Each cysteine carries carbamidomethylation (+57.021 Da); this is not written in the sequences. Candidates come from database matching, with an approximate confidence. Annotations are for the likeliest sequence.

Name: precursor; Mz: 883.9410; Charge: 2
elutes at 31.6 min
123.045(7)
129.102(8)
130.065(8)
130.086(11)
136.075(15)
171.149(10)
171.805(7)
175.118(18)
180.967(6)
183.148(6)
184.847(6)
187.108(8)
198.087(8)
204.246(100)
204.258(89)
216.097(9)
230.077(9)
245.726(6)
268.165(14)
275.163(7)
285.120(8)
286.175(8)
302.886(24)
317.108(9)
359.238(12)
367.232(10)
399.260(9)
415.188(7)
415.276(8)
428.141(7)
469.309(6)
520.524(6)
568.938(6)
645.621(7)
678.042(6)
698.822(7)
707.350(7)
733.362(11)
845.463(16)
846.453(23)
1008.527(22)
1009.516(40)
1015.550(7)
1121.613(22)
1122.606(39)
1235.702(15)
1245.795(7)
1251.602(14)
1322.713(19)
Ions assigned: y1 = 175.118 | y3 = 359.238 | y6 = 733.362 | y7 = 846.453 | y8 = 1009.516 | y9 = 1122.606 | y10 = 1235.702 | y11 = 1322.713 | b2 = 230.077 | b3 = 317.108 | b4-NH3 = 428.141 | Imm-Y = 136.075
Assignment: DNSQSILYLQMN(deam)ALR
Conf.: 0.75
Other possibilities: DNSQSILYLQ(deam)MNALR, 0.25
Precursor neutral mass: 1765.867 Da

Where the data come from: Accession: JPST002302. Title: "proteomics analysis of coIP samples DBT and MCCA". The sample comes from Mus musculus. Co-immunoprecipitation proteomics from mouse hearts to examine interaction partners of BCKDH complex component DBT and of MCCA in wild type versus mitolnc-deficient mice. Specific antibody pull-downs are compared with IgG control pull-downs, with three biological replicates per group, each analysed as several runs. Sample conditions: genotype: wild type; treatment: IgG control pull-down. Proteolysis was carried out with trypsin. Mass spectrometer: Q Exactive. Fragmentation method: HCD.